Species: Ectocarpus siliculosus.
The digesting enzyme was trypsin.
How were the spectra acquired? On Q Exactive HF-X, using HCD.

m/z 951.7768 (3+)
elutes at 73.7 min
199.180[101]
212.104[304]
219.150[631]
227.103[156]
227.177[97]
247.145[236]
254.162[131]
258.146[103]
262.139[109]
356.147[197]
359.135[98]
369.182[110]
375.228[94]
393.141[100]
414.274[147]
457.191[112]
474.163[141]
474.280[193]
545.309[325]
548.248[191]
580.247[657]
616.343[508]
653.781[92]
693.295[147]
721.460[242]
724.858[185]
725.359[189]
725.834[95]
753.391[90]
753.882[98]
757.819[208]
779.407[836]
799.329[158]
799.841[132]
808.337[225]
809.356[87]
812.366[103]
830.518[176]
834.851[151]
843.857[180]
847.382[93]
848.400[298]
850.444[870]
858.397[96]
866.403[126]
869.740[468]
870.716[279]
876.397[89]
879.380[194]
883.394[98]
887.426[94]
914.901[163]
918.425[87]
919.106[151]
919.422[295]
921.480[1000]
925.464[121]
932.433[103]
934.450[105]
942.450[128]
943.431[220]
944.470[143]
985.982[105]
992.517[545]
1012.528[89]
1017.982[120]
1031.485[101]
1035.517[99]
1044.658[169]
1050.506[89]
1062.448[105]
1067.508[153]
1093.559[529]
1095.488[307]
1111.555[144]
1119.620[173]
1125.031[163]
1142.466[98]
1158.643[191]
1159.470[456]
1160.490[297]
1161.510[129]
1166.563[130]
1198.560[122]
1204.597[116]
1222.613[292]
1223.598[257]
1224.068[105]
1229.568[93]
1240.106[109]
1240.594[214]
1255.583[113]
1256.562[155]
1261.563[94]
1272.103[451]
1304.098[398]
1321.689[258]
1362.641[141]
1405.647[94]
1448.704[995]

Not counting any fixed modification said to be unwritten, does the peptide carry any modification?
Yes. What should be reported: oxidation on M5 and oxidation on M8.

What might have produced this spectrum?
VFPNM(ox)DVM(ox)RPADPEETAAAYAAALDR (99%)

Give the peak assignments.
a2 219.150
b2 247.145
int PEE 356.147
int PEET 457.191
int PNM(ox)D 474.163
y5 545.309
y6 616.343
y14²⁺ 724.858
y14²⁺ iso1 725.359
y7 779.407
y8 850.444
y17²⁺ 866.403
y24³⁺ 869.740
y9 921.480
y18²⁺ 944.470
y19-CH4SO²⁺ 985.982
y10 992.517
y19²⁺ 1017.982
y20-CH4SO²⁺ 1035.517
y20²⁺ 1067.508
y11 1093.559
y21²⁺ 1125.031
y22²⁺ 1198.560
y12-H2O 1204.597
y12 1222.613
y23²⁺ 1255.583
y24-CH4SO²⁺ 1272.103
y24²⁺ 1304.098
b12 1405.647
y14 1448.704